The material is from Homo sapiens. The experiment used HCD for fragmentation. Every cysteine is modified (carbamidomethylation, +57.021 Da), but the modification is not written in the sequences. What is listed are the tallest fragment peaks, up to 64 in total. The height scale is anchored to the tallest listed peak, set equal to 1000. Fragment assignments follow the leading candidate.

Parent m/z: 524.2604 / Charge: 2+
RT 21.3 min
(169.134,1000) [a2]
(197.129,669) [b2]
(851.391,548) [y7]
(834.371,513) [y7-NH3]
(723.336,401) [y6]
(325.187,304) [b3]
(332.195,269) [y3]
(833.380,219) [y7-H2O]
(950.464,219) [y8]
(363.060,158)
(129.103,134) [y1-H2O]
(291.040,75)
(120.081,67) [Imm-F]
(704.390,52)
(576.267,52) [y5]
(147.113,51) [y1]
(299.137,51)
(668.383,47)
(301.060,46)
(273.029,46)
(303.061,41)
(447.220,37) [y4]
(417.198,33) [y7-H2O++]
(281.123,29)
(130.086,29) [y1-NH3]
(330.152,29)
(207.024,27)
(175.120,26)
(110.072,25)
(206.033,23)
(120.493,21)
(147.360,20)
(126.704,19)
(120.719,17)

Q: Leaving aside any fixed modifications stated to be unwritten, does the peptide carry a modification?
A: Negative.

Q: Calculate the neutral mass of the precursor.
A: 1046.506 Da, calculated as (m/z − 1.00728) × 2.

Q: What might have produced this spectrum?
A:
#1 PVQFEDGQK - very high, 99%

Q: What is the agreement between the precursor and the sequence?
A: We calculate m/z 524.2589, so the error is +2.8 ppm.

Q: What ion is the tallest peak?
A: The identity of the m/z 169.134 peak is a2: the first 2 residues (PV), charge 1+, minus CO.

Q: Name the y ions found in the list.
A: y1, y3, y4, y5, y6, y7 and y8.

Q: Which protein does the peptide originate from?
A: cAMP-dependent protein kinase type I-alpha regulatory subunit (PRKAR1A, P10644), residues 273 to 281.